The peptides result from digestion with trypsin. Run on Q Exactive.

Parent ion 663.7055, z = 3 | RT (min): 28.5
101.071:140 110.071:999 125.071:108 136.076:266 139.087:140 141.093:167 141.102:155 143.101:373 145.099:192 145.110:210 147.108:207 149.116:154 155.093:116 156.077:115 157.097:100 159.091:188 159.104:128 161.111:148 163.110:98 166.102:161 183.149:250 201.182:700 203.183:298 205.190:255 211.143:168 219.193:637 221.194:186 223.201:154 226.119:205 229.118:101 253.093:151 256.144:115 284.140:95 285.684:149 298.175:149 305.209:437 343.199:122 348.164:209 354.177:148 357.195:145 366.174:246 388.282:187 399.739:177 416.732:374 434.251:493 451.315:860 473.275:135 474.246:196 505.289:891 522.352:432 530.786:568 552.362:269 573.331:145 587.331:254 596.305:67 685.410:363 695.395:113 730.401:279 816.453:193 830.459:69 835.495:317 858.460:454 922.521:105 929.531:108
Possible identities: {"LDHK[iTRAQ8plex]FDLMYAK[iTRAQ8plex]": "99%"}
Calculated monoisotopic mass: 1988.1015 Da | Precursor neutral mass: 1988.095 Da
Peak assignments: 110.071: H immonium, 136.076: Y immonium, 229.118: b2, 305.209: whole tag, 348.164: b3-H2O, 366.174: b3, 399.739: b4++, 451.315: y1, 473.275: b5++, 522.352: y2, 530.786: b6++, 587.331: b7++, 685.410: y3, 695.395: internal-K[iTRAQ8plex]FD, 816.453: y4, 929.531: y5